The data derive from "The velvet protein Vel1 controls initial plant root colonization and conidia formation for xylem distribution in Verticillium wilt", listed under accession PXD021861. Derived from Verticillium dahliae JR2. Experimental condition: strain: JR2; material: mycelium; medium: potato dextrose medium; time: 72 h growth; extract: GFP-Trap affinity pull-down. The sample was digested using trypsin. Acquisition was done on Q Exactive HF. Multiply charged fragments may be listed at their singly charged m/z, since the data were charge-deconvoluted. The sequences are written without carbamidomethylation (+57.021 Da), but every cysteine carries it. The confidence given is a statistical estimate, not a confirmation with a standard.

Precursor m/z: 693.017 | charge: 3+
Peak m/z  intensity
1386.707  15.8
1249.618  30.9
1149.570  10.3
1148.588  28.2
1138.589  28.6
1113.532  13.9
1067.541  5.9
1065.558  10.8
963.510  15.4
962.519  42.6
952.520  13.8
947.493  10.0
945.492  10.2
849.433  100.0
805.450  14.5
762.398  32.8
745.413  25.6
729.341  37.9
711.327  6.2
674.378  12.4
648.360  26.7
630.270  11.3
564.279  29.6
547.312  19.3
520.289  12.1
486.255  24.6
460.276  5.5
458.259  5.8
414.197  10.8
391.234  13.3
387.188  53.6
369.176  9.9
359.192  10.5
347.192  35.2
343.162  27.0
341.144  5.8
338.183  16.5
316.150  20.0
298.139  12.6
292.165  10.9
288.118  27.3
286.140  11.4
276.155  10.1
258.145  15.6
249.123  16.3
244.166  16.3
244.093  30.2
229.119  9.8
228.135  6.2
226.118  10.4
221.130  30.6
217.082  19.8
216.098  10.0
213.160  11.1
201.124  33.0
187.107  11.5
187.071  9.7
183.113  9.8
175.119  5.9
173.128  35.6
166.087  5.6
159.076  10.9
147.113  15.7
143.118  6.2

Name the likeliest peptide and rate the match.
- VTDAVQDVTN[Deamidated]ALSNTSIAEK - 0.95

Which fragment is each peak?
y1 at 147.113, DA-28 internal at 159.076, a2 at 173.128, b2-18 at 183.113, DA internal at 187.071, b2 at 201.124, NT internal at 216.098, TD internal at 217.082, VQ internal at 228.135, QD internal at 244.093, y2-18 at 258.145, y2 at 276.155, DAV internal at 286.140, TDA internal at 288.118, b3-18 at 298.139, b3 at 316.150, VQD internal at 343.162, y3 at 347.192, a4 at 359.192, b4-18 at 369.176, b4 at 387.188, DAVQ internal at 414.197, a5 at 458.259, y4 at 460.276, b5 at 486.255, y5 at 547.312, y6 at 648.360, b7-18 at 711.327, b7 at 729.341, y7 at 762.398, y8 at 849.433, y9-17 at 945.492, y9 at 962.519, y11 at 1148.588, y12 at 1249.618

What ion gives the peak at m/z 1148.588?
The signal at m/z 1148.588 corresponds to y11, namely the last 11 residues (NALSNTSIAEK), charge 1+.